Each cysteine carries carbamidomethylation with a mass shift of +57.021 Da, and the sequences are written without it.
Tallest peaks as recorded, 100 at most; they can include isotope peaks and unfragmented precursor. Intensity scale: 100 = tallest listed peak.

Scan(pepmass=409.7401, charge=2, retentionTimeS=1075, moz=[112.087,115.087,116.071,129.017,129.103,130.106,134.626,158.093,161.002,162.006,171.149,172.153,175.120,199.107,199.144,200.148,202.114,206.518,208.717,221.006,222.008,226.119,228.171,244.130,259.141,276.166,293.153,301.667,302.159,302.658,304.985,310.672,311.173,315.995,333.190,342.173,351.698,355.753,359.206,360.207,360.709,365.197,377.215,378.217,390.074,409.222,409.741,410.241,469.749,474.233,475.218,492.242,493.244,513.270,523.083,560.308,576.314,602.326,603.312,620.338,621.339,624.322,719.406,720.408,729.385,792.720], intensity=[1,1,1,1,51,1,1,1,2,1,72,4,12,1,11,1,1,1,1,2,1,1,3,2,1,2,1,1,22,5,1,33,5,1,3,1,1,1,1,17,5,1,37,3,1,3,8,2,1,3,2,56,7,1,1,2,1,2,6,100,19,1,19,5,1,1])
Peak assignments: 112.09 Imm-R-NH3; 158.09 y1-NH3; 171.15 a2; 172.15 a2 13C; 175.12 y1; 199.14 b2; 200.15 b2 13C; 228.17 int(VK); 244.13 int(KD); 259.14 y2-NH3; 276.17 y2; 301.67 y5-H2O++; 302.16 y5-NH3++; 302.66 y5-NH3++ 13C; 310.67 y5++; 311.17 y5++ 13C; 359.21 y3-H2O; 360.21 y6++; 360.71 y6++ 13C; 377.22 y3; 378.22 y3 13C; 409.74 precursor++; 410.24 precursor++ 13C; 474.23 y4-H2O; 475.22 y4-NH3; 492.24 y4; 493.24 y4 13C; 602.33 y5-H2O; 603.31 y5-NH3; 620.34 y5; 621.34 y5 13C; 719.41 y6; 720.41 y6 13C
Candidates, best first:
- VVKDTTR, 99%
PTMs: none
Molecular formula: C34H63N11O12
Calculated monoisotopic mass: 817.4658 Da
Intensity explained: 85%
Bonds covered: 6 of 6
Protein match: V-type proton ATPase subunit E 1 (ATP6V1E1, P36543)
Species: Homo sapiens
Neutral mass: 817.466 Da
Residues whose order the peaks leave open: none

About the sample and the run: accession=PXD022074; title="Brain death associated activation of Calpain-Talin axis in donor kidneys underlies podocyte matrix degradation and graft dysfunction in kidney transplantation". Organism of origin: Homo sapiens. Sample details: run type: fraction series; material: kidney cortex biopsy, pooled; fraction: gel slice 17. The protease used was trypsin. The instrument was Q Exactive HF.